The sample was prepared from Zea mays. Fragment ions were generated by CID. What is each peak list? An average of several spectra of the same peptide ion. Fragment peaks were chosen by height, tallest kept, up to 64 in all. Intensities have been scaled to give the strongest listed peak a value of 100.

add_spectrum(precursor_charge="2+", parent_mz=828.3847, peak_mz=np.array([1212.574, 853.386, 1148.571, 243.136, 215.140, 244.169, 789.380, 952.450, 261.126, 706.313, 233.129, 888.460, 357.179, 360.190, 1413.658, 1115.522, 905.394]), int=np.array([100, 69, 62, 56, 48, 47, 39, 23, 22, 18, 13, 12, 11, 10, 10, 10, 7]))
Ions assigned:
215.140: a2
233.129: PY-28 internal
243.136: b2
244.169: y2
261.126: PY internal
357.179: b3
360.190: PYV internal
706.313: y6
789.380: y7-64
853.386: y7
888.460: y8-64
952.450: y8
1115.522: y9
1148.571: y10-64
1212.574: y10
1413.658: y12
Best candidate: IENSPYVFEM[+15.9949]GEPK (firm, 99%)
Molecular formula: C74H110N16O25S | Monoisotopic mass: 1654.7549 Da | Explained intensity: 99% | Order not shown by the fragments: I1-E2, E9-E12, P13-K14